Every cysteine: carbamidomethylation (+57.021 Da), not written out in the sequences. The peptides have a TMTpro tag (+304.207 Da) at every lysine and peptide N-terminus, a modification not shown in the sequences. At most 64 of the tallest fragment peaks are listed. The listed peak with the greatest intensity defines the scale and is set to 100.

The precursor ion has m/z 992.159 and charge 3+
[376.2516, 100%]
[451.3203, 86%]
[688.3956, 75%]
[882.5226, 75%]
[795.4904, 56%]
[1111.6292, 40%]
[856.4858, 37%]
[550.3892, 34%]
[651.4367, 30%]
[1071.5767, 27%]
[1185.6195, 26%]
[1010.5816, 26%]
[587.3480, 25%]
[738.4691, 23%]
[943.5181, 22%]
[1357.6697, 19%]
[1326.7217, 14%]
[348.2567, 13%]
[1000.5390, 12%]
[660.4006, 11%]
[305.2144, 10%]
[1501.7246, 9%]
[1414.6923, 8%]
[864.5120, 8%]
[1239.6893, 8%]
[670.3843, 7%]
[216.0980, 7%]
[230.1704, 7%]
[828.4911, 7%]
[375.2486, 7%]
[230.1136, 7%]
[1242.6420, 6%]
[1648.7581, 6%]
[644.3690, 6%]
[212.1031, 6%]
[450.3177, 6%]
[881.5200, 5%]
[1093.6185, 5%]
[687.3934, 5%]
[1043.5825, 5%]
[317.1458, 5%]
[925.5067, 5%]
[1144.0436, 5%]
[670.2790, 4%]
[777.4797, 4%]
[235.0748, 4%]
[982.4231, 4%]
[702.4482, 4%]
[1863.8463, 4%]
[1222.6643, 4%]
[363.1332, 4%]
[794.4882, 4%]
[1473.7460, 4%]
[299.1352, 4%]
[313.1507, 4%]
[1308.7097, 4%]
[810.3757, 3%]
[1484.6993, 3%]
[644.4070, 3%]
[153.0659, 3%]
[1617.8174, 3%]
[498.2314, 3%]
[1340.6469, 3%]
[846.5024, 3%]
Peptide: APNTPASGANGDGSM[+15.9949]SQTQSGSTVK
Certainty: 0.99
Other contenders: -
Modifications: oxidation on M15
Chemical formula: C108[13C]14H202N32[15N]4O47S
Intensity explained: 93%
Bond coverage: 22 of 24
From protein: Protease 1 (P15636)
Protein positions: 287-311
Taxon: Achromobacter lyticus
Fragment annotation: 212.1031 [internal PN], 216.0980 [internal NT], 230.1136 [internal QT], 235.0748 [internal SM[+15.9949]], 299.1352 [internal SQT-H2O], 305.2144 [intact tag], 313.1507 [internal PNT], 317.1458 [internal SQT], 348.2567 [a1], 363.1332 [internal M[+15.9949]SQ], 376.2516 [b1], 451.3203 [y1], 498.2314 [internal PASGAN], 550.3892 [y2], 587.3480 [b3], 651.4367 [y3], 660.4006 [a4], 670.3843 [b4-H2O], 688.3956 [b4], 738.4691 [y4], 777.4797 [y5-H2O], 795.4904 [y5], 828.4911 [a6], 856.4858 [b6], 864.5120 [y6-H2O], 882.5226 [y6], 925.5067 [b7-H2O], 943.5181 [b7], 1000.5390 [b8], 1010.5816 [y7], 1043.5825 [a9], 1071.5767 [b9], 1093.6185 [y8-H2O], 1111.6292 [y8], 1144.0436 [y21 2+], 1185.6195 [b10], 1222.6643 [y9-NH3], 1239.6893 [y9], 1242.6420 [b11], 1308.7097 [y10-H2O], 1326.7217 [y10], 1340.6469 [b12-NH3], 1357.6697 [b12], 1414.6923 [b13], 1473.7460 [y11], 1484.6993 [b14-NH3], 1501.7246 [b14], 1617.8174 [y13], 1648.7581 [b15], 1863.8463 [b17]

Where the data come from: This sample is of Mus musculus origin. Conditions of this sample: extract: streptavidin-enriched biotinylated proteins; fraction: fraction 4. Cleaved with trypsin. The data were collected using HCD fragmentation.